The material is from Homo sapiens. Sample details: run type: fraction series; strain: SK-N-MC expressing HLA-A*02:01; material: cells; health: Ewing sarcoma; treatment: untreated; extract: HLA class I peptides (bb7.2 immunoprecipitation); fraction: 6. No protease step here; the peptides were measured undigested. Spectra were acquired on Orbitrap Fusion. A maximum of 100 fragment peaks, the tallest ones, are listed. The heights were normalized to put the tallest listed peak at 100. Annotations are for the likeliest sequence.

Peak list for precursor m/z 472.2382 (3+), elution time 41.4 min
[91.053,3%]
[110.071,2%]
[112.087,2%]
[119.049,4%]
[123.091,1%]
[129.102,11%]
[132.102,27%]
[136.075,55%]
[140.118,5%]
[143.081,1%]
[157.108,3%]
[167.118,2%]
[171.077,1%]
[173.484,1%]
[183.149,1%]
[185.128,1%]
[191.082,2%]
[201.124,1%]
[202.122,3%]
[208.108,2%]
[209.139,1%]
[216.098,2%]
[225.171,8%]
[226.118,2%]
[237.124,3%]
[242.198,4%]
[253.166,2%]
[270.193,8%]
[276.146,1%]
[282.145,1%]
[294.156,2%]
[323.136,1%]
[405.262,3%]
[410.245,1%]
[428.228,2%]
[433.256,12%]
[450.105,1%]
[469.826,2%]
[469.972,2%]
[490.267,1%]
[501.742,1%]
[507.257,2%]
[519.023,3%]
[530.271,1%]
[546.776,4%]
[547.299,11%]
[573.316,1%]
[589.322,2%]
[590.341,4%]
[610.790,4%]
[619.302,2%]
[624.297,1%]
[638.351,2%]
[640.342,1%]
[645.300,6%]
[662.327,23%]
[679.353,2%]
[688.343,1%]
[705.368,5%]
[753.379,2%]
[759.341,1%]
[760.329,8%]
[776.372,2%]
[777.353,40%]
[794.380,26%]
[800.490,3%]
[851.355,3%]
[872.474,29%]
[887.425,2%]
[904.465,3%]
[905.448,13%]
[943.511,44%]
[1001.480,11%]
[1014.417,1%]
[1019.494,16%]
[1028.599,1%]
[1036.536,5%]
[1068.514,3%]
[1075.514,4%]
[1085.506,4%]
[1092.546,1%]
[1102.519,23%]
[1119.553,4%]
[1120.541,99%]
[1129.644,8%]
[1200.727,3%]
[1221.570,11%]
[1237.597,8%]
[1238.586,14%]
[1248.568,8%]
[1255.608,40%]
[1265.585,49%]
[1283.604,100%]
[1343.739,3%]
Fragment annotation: [(1283.60, "b10"), (1120.54, "b9"), (136.08, "Y immonium"), (1265.59, "b10-H2O"), (1255.61, "a10"), (777.35, "b6"), (132.10, "y1"), (662.33, "b5"), (1102.52, "b9-H2O"), (1019.49, "b8"), (905.45, "b7"), (433.26, "b3"), (1001.48, "b8-H2O"), (547.30, "b4"), (760.33, "b6-NH3"), (270.19, "b2"), (645.30, "b5-NH3"), (242.20, "a2"), (405.26, "a3"), (253.17, "b2-NH3"), (112.09, "R-NH3 immonium"), (507.26, "int KNTY"), (638.35, "y5"), (753.38, "y6"), (216.10, "int NT"), (1092.55, "a9"), (530.27, "b4-NH3"), (759.34, "b6-H2O")]
Best hit: RIYNDDKNTYI
Confidence: 99%
Calculated monoisotopic mass: 1413.6888 Da
Precursor error: +2.8 ppm
Bonds covered: 9 of 10
From protein: Splicing factor 3B subunit 1 (SF3B1, O75533)
Protein positions: 1286-1296
Neutral mass: 1413.693 Da
Residues the ladder does not order: R1-I2